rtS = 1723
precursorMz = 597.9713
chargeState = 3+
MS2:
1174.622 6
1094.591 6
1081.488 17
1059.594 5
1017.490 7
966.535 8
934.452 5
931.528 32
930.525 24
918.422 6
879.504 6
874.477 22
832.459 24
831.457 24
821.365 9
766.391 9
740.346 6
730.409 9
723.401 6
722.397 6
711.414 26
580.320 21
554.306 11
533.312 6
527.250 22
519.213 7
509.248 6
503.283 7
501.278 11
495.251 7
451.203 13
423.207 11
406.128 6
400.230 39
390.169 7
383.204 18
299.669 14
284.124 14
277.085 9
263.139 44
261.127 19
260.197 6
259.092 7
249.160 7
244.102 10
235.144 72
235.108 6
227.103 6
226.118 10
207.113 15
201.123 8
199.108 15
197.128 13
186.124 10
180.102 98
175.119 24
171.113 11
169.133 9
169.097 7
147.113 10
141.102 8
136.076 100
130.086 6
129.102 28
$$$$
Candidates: {"LM[Oxidation]EEVDK[Carbamidomethyl]YIPTPQR": 0.90}
Monoisotopic mass: 1790.8873 Da | Error: +2.7 ppm | Bonds covered: 11 of 13 | From protein: Elongation factor Tu (tuf, A3DJ00) | Position in protein: 197-210 | Precursor neutral mass: 1790.892 Da
Peaks accounted for: 136.076 (imm(Y)), 400.230 (y(3)+), 711.414 (y(6)+), 175.119 (y(1)+), 874.477 (y(7)+), 580.320 (y(5)-H2O+), 261.127 (b(2)+), 383.204 (y(3)-NH3+), 1081.488 (b(8)+), 299.669 (y(5)++), 451.203 (b(7)-NH3++), 197.128 (b(2)-CH4SO+), 501.278 (y(4)+), 766.391 (y(12)++), 390.169 (b(3)+), 1017.490 (b(8)-CH4SO+), 519.213 (b(4)+), 1174.622 (y(9)+), 918.422 (b(7)+), 406.128 (M[Oxidation]EE internal), 1059.594 (y(8)+)

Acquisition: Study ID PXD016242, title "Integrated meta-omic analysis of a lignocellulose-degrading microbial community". Experimental condition: organism: SEM1b microbial consortium (Ruminiclostridium thermocellum, Coprothermobacter proteolyticus, Methanothermobacter thermautotrophicus and others); material: cells from culture; medium: spruce cellulose medium; time: 23 h. The peptides come from proteins digested with trypsin. Fragment spectra were generated by HCD and measured on Q Exactive.